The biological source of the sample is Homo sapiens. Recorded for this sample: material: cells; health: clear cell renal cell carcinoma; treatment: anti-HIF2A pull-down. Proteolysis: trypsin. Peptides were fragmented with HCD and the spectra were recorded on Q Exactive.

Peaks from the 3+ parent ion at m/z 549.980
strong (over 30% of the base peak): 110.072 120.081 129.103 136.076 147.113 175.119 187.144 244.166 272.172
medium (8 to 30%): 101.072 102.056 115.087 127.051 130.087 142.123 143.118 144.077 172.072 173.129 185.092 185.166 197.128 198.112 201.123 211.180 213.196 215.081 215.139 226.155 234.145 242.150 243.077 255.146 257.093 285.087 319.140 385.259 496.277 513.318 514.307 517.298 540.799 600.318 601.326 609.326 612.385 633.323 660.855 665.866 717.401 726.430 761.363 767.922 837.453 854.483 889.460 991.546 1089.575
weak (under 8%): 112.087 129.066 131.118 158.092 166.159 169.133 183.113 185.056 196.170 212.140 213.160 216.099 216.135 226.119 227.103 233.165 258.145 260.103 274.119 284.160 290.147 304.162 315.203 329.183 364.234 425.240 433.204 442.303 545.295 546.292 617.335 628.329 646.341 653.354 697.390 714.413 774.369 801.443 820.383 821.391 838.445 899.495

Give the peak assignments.
y1 +R (175.119); y2 +P (272.172); y3 +L (385.259); y4 +Q (513.318); y5 +V (612.385); y6 +N (726.430); y7 +Q (854.483); y8 +H (991.546); y8^2 (496.277); y9^2 +K(glut) (617.335); y10^2 +S (660.855); y11^2 +L (717.401); y12^2 +T (767.922); b2 +IT (215.139); y1-NH3 (158.092); y2-NH3 (255.146); y7-NH3 (837.453); b2-H2O (197.128); a2 (187.144); imm Q (101.072); imm H (110.072); imm R-NH3 (112.087)

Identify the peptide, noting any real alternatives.
ITLSK(glut)HQNVQLPR
Est. probability: 0.90